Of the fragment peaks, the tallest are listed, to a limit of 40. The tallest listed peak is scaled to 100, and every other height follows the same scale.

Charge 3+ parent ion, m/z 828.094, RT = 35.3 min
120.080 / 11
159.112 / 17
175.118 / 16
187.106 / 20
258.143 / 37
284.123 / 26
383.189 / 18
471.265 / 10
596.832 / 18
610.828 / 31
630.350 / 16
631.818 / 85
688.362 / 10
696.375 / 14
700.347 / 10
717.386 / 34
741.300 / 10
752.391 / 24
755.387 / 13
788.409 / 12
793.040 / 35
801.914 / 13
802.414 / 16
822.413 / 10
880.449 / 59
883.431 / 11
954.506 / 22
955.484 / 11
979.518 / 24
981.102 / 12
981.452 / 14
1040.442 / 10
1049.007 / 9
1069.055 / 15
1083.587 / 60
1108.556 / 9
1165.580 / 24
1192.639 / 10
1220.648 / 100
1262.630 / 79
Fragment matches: y1 175.12, y6 630.35, y7 717.39, y8 880.45, y9 979.52, y10 1108.56, y11 1165.58, y12 1262.63, y12^2 631.82, y13^2 700.35, y18^2 954.51, b7 788.41, b10 1083.59, b11 1220.65, b11^2 610.83, b14^2 752.39, b15^2 801.91, b18^2 955.48, parent-NH3^3 822.41, int PGE 284.12, int PGEV 383.19, F immonium 120.08, b15^2+i 802.41
Top candidate: FAQEVGRPVVHPGEVYSGGEVLR [0.90]
Modifications: none | Chemical formula: C111H172N32O33 | Intensity explained: 73% | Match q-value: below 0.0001 | Organism: Caenorhabditis elegans | Neutral mass: 2481.260 Da | Stretches of unproven order: F1-V5, G6-R7, P8-V10, G19-L22

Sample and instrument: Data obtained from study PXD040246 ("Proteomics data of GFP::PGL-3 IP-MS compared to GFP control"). Organism: Caenorhabditis elegans. Sample conditions: material: embryos; treatment: heat stress (26 °C); extract: GFP-Trap immunoprecipitation. Digestion of the proteins employed trypsin. Recorded with HCD fragmentation (instrument: Orbitrap Exploris 480).